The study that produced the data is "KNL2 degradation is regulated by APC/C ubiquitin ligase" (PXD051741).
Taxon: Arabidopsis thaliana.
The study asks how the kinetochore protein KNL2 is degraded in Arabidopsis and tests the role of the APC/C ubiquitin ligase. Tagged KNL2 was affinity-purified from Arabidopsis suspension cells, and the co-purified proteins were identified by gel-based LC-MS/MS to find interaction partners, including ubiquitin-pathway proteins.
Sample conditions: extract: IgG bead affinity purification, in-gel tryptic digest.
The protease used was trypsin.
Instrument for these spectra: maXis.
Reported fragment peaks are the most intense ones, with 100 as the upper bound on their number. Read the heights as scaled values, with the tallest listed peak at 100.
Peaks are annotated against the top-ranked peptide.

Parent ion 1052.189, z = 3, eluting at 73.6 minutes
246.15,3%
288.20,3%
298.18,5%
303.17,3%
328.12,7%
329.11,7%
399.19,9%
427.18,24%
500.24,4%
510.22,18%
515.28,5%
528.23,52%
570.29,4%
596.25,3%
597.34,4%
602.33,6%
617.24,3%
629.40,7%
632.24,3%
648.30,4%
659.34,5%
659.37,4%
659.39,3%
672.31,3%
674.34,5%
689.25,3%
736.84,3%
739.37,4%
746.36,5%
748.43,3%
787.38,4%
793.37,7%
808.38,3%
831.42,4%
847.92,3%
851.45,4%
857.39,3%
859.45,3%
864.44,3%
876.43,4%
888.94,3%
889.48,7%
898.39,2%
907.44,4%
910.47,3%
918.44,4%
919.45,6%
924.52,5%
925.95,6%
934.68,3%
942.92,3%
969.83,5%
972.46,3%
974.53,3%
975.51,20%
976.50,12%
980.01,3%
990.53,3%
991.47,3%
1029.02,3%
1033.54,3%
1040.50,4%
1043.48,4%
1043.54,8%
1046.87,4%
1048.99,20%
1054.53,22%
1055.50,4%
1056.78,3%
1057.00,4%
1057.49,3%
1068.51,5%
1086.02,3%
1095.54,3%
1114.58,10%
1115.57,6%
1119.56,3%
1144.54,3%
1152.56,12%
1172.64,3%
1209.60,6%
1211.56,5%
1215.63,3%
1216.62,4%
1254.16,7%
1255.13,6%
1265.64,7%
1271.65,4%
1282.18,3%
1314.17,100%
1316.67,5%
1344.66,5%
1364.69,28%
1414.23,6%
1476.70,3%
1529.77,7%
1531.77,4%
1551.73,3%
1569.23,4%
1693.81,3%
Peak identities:
int PVT	298.18
b3	328.12
a4	399.19
b4	427.18
b5-H2O	510.22
y9²⁺	515.28
b5	528.23
y6	674.34
b8	851.45
y25³⁺	975.51
y18²⁺	1095.54
y19²⁺	1152.56
y21²⁺	1265.64
y22²⁺	1314.17
y23²⁺	1364.69
y24²⁺	1414.23
Putative peptide: DDPVTPLLNQWTYQAM(+15.99)VHELIGLQDNK
Confidence in the match: 90%
Lower-ranked matches: none close
Molecular formula: C140H216N36O45S | Theoretical neutral mass: 3153.5441 Da | Matched intensity: 44% | Taxon: Arabidopsis thaliana | Order not fixed by the main ion series: Q10-H18, E19-I21, G22-K27